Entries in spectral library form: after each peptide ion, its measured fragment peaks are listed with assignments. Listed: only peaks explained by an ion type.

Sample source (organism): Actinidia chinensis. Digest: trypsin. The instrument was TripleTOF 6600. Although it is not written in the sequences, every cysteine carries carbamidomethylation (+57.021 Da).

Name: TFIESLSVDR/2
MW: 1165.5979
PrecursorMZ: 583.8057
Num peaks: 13
102.054 4 E immonium
120.080 7 F immonium
221.129 50 a2
249.125 56 b2
362.209 11 b3
459.746 5 y8^2
476.247 12 y4
491.257 5 b4
589.339 11 y5
676.364 44 y6
805.407 90 y7
900.486 5 y8-18
918.494 100 y8
Match confidence: very high, 99%

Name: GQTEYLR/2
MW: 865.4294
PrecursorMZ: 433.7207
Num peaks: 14
169.062 12 b2-17
175.120 3 y1
186.089 22 b2
269.120 1 b3-18
287.138 3 b3
288.200 3 y2
425.216 3 precursor-17^2
451.272 11 y3
562.291 2 y4-18
580.311 18 y4
663.355 3 y5-18
664.338 2 y5-17
681.361 100 y5
792.398 3 y6-17
Match confidence: very high, 99%